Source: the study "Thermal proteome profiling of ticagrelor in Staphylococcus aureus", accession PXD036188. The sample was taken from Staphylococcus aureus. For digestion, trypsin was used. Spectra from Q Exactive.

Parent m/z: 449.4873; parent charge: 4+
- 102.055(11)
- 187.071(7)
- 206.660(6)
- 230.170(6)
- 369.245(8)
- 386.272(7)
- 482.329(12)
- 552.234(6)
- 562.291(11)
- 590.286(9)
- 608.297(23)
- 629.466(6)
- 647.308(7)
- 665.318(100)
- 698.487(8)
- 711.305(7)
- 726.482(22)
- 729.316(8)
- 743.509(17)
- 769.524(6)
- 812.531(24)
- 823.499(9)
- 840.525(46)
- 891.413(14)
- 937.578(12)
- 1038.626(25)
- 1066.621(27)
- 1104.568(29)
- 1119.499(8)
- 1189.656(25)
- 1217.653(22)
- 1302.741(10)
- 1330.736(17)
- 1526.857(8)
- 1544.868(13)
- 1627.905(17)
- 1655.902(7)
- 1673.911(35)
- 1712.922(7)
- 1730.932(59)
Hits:
1) (tmt)-RLLNNPELLLM(ox)EG plus a calcium ion in place of two protons (+37.947 Da), site not determined, probable
Explained peaks: 840.525 = b5, 1104.568 = b7, 1189.656 = a8, 812.531 = a5, 726.482 = b4, 1217.653 = b8, 1330.736 = b9, 891.413 = y8-CH4SO, 482.329 = b2-NH3, 937.578 = b6, 102.055 = imm. E, 1302.741 = a9, 823.499 = b5-NH3, 1119.499 = y10-CH4SO, 1526.857 = b11-CH4SO, 698.487 = a4, 1655.902 = b12-CH4SO, 386.272 = b1, 187.071 = y2-H2O, 230.170 = intact tag